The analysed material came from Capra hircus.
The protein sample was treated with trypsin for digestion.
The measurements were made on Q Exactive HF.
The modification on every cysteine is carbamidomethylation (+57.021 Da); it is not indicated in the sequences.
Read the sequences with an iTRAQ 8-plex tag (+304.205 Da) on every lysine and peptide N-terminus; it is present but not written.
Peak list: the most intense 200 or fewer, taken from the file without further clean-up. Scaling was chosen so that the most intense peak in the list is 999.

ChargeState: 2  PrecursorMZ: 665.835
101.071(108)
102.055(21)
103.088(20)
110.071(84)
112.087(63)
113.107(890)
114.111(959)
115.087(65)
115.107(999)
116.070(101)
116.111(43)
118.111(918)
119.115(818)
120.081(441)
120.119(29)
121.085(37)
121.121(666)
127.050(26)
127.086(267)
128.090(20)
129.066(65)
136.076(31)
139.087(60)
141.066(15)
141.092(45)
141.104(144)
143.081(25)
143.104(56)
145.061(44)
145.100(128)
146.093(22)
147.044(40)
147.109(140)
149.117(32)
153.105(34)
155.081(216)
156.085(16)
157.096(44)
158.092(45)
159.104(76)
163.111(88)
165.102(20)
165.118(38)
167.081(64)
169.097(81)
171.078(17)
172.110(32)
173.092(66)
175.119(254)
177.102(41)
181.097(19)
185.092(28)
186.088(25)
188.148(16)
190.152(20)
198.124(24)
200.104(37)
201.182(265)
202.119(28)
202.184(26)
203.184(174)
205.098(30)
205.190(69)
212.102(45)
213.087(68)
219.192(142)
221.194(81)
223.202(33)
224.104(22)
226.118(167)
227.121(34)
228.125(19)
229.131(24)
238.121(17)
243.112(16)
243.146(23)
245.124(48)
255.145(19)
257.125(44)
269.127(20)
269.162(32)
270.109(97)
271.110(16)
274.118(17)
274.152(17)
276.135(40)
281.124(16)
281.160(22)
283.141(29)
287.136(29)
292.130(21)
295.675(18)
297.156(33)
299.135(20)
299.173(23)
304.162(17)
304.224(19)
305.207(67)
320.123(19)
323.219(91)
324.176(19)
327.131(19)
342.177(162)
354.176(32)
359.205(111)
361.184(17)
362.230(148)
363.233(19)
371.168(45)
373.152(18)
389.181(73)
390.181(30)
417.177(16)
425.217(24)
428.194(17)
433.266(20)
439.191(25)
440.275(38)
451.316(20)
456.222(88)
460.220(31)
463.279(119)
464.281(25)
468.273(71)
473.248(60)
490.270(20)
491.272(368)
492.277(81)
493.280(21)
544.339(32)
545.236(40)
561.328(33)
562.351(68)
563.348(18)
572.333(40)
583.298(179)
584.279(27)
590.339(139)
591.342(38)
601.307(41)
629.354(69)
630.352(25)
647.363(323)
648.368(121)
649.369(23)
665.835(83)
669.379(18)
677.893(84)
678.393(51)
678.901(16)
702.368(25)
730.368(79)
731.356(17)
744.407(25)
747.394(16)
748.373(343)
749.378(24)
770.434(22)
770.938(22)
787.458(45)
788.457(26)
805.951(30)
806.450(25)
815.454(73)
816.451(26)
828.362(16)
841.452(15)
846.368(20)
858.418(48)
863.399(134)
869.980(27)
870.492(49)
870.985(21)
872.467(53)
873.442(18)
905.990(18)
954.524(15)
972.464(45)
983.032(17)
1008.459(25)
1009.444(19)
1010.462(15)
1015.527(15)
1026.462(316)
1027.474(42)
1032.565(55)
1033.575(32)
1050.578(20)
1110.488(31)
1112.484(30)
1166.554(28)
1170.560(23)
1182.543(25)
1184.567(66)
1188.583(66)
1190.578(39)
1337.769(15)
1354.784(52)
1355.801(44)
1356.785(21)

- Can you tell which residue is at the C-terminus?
  Arginine, symbol R.

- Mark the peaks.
  y1 = 175.12; y3 = 359.21; y4 = 473.25; y5 = 601.31; y6 = 748.37; y7 = 863.40; b1 = 468.27; b2 = 583.30; b3 = 730.37; b4 = 858.42; b5 = 972.46; y1-NH3 = 158.09; y2-NH3 = 245.12; y3-NH3 = 342.18; y4-NH3 = 456.22; y5-NH3 = 584.28; y6-NH3 = 731.36; y7-NH3 = 846.37; a1 = 440.28; a3 = 702.37; p 2+ = 665.84; internal-NPS-H2O = 281.12; internal-NPS = 299.14; immonium Q = 101.07; immonium R-NH3 = 112.09; immonium Y = 136.08; reporter = 113.11; reporter = 114.11; reporter = 115.11; reporter = 116.11; reporter = 118.11; reporter = 119.12; reporter = 120.12; reporter = 121.12; y6 M+1 = 749.38

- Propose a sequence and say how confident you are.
  1. YDFQNPSR - firm

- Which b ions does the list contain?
  b1, b2, b3, b4 and b5.

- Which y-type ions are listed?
  y1, y3, y4, y5, y6 and y7.

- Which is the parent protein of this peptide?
  SWI/SNF related BAF chromatin remodeling complex subunit C2 (SMARCC2, A0A452F7X7), residues 109 to 116 (not unique: other genes encoding it, 2).